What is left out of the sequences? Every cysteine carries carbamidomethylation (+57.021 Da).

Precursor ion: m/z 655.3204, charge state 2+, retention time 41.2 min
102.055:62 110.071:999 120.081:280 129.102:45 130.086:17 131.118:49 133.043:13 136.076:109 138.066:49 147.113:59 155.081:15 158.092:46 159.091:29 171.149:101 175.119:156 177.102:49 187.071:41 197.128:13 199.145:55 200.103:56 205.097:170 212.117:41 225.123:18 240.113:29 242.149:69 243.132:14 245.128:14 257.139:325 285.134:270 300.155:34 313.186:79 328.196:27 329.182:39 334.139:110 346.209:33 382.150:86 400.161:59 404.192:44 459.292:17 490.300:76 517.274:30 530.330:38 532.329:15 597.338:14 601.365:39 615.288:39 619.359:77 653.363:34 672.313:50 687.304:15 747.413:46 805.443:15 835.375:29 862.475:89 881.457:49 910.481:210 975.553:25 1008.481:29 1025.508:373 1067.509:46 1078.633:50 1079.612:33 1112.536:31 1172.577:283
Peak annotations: y1 175.119, y4 532.329, y5 619.359, y6 747.413, y7 910.481, y8 1025.508, y9 1172.577, b2 285.134, b3 400.161, y1-NH3 158.092, y8-NH3 1008.481, b3-H2O 382.150, a2 257.139, int QSL 329.182, immonium H 110.071, immonium F 120.081, immonium Y 136.076
First choice: HFDYQSLLMR (99%)
Modifications: none; Elemental formula: C59H88N16O16S; Calculated monoisotopic mass: 1308.6285 Da; Mass error: -1.7 ppm; Matched intensity: 62%; Bonds covered: 7 of 9; Source protein: Ubiquitin-conjugating enzyme E2 Z (UBE2Z, Q9H832); Location: 307-316; Observed mass: 1308.626 Da

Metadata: Biological source: Homo sapiens. Conditions of this sample: run type: fraction series; strain: HCCLM3; material: cells; health: hepatocellular carcinoma; method: Q Exactive, data-dependent LC-MS/MS. Precursors were fragmented using HCD.